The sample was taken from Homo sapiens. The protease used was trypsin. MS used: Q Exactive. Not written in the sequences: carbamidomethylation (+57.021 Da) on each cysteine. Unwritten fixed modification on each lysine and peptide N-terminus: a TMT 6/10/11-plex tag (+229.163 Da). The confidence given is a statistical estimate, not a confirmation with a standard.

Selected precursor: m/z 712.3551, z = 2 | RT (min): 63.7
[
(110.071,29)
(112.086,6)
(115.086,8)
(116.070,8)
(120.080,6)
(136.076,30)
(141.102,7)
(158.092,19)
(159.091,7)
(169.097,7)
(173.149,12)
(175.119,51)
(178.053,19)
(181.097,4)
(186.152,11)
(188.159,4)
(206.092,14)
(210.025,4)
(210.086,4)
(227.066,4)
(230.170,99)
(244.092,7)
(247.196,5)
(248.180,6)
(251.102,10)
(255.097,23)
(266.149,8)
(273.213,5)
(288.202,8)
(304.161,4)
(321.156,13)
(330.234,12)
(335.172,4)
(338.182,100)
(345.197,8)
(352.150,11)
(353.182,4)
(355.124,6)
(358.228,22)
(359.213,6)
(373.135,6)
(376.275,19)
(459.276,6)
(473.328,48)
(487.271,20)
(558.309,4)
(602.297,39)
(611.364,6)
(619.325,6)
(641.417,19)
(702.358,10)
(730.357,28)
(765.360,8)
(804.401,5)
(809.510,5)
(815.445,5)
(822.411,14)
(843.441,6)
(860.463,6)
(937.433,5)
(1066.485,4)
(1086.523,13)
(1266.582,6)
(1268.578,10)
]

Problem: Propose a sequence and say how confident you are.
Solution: QEDQLQDYR
P(correct): 99%
Also possible: none

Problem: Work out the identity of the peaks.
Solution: 112.086: immonium R-NH3 | 136.076: immonium Y | 158.092: y1-NH3 | 175.119: y1 | 230.170: cleaved tag | 244.092: internal DQ | 321.156: y2-NH3 | 330.234: a1 | 338.182: y2 | 355.124: internal EDQ-H2O | 358.228: b1 | 373.135: internal EDQ | 459.276: a2 | 487.271: b2 | 602.297: b3 | 702.358: a4 | 730.357: b4 | 804.401: y6-H2O | 815.445: a5 | 822.411: y6 | 843.441: b5 | 937.433: y7 | 1066.485: y8 | 1086.523: b7

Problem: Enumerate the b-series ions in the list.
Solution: b1, b2, b3, b4, b5 and b7.

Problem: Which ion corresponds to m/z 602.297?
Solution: That's b3 at m/z 602.297, in other words the first 3 residues (QED), charge 1+.

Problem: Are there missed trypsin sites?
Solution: Missed cleavages: none.